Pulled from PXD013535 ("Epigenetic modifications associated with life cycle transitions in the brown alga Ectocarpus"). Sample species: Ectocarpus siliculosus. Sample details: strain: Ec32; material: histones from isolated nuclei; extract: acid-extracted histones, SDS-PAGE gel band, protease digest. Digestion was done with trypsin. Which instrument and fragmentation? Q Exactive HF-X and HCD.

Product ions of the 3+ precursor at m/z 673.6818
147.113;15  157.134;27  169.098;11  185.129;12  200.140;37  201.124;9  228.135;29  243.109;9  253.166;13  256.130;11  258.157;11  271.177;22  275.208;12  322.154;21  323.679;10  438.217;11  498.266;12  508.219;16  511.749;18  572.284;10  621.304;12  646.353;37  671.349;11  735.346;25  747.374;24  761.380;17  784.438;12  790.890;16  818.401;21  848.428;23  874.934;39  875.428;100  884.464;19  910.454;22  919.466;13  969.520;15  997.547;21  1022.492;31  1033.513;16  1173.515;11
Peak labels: 147.113 = y1; 169.098 = internal-AP; 200.140 = b2; 228.135 = internal-GGL; 243.109 = internal-GGGA; 253.166 = b3-H2O; 256.130 = internal-PAS; 271.177 = b3; 275.208 = y2; 323.679 = y7(2+); 438.217 = y10(2+); 511.749 = y11(2+); 646.353 = y7; 747.374 = y16(2+); 761.380 = y8; 790.890 = y17(2+); 818.401 = y9; 874.934 = y19(2+); 875.428 = y10; 884.464 = b10; 910.454 = y20(2+); 997.547 = b11; 1022.492 = y11
Assignment: AKAPASPFGGLFGGN(+0.98)GGGAEKK - 0.99
Modifications: deamidation on N15 | Precursor mass error: +0.7 ppm | Share of listed intensity explained: 68% | Backbone bonds with an ion: 12 of 21 | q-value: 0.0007 | Protein match: Uncharacterized protein (Esi_0283_0013, D8LK88) | Protein positions: 693-714